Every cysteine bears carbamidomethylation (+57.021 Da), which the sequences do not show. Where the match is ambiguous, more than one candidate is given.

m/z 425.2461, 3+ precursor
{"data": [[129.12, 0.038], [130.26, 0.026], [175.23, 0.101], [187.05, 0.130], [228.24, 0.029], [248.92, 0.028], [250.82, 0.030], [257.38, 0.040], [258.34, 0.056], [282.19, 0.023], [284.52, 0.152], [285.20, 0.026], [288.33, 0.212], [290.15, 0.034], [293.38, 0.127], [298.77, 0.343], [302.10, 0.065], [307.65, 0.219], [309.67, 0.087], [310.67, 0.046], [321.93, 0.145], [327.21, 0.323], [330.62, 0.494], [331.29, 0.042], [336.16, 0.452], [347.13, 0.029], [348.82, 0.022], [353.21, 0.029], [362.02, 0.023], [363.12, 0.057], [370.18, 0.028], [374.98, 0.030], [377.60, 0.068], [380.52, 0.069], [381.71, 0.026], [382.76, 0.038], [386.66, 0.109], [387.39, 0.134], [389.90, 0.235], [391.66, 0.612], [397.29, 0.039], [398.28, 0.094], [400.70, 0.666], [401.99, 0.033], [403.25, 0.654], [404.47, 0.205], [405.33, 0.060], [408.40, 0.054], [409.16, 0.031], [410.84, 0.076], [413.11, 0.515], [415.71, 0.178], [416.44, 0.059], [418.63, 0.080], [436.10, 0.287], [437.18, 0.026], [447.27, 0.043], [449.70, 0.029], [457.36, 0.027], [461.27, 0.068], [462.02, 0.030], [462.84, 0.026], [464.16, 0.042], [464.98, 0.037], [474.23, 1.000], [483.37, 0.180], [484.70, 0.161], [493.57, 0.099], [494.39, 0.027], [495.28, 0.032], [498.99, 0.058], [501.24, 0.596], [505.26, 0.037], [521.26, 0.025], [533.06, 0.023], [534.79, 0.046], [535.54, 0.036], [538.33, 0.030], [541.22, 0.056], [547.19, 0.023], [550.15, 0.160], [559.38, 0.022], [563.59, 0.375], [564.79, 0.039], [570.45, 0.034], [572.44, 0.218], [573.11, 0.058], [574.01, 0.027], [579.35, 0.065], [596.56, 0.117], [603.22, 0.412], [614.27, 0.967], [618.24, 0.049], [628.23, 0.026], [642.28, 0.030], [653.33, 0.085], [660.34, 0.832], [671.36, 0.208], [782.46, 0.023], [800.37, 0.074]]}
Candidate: RSVGTLGEADLR
Assignment confidence: very strong
Close rivals: -
Modified residues: none | Theoretical neutral mass: 1272.6786 Da | Mass error: +29.7 ppm | Backbone bonds with an ion: 6 of 11 | Protein: Phosphoglycerate kinase (Os02g0169300, B9EZR6) | Taxon: Oryza sativa
Assigned peaks:
  175.23 y_1
  403.25 y_3
  474.23 y_4
  603.22 y_5
  660.34 y_6
  330.62 y_6++
  387.39 y_7++
  501.24 b_5
  614.27 b_6
  307.65 b_6++
  671.36 b_7
  336.16 b_7++
  800.37 b_8
  400.70 b_8++
  436.10 b_9++
  298.77 b_6-H2O++
  653.33 b_7-H2O
  327.21 b_7-H2O++
  391.66 b_8-H2O++
  484.70 b_10-H2O++
  129.12 a_1
  550.15 b_11++ or y_11-H2O++

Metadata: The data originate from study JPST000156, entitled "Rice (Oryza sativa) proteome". Sample from Oryza sativa. The sample: material: undifferentiated cultured cells; extract: tryptic digest; fraction: SCX fraction 5. Protein digestion was performed with trypsin. Note that the instrument was LTQ Orbitrap. Fragment m/z values are accurate only to about 0.5.